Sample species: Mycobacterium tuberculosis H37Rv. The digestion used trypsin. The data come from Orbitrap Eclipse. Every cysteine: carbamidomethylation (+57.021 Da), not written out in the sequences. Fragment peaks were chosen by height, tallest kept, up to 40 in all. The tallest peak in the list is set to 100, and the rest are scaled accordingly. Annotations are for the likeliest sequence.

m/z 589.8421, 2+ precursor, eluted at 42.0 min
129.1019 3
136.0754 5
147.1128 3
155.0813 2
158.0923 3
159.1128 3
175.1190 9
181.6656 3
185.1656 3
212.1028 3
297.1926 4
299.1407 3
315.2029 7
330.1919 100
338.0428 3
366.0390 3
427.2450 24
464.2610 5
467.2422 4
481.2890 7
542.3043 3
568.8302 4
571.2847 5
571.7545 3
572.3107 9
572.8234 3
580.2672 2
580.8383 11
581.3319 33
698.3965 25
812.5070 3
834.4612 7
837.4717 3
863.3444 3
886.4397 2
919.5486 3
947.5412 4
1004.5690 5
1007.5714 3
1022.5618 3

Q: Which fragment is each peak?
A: b2 (155.0813) | y1-NH3 (158.0923) | y1 (175.1190) | b3 (212.1028) | b5-NH3 (464.2610) | b5 (481.2890) | precursor-H2O²⁺ (580.8383) | precursor-NH3²⁺ (581.3319) | y8 (698.3965) | b10 (834.4612) | y9-NH3 (837.4717) | a11 (919.5486) | b11 (947.5412) | b12 (1004.5690) | y11-NH3 (1007.5714)

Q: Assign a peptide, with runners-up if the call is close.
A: GPGLRPAGAGIGR [very high]

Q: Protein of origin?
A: Phosphoglucosamine mutase (glmM, P9WN41), residues 139 to 151.

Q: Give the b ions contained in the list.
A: b2, b3, b5, b10, b11 and b12.

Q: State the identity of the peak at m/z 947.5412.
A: The peak at m/z 947.5412 is assigned to b11, which represents the first 11 residues (GPGLRPAGAGI), charge 1+.